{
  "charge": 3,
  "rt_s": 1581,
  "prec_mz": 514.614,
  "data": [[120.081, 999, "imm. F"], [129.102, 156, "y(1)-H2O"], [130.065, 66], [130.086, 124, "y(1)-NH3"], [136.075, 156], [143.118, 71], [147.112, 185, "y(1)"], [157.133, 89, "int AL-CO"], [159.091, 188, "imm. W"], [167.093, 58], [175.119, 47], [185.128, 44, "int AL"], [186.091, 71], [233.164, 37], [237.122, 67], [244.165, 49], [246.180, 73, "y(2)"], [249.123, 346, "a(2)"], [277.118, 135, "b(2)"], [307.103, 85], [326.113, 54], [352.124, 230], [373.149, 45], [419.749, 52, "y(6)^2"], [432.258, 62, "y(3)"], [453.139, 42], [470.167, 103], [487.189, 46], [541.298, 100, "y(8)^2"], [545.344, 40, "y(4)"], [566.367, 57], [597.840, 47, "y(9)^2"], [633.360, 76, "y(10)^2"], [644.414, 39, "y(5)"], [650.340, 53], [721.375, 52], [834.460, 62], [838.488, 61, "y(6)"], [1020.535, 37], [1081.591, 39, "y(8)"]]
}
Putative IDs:
* FEALGWH(cam)VIWVK (prob. 0.90)
Modifications: carbamidomethylation on H7; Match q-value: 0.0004; Stretches of unproven order: F1-E2, G5-W6

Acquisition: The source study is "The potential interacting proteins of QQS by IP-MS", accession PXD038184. Species sampled: Arabidopsis thaliana. The sample: material: anthers; time: flower stage 12-15; extract: immunoprecipitate. The enzyme used for digestion was trypsin. Fragment spectra were generated by HCD and measured on LTQ.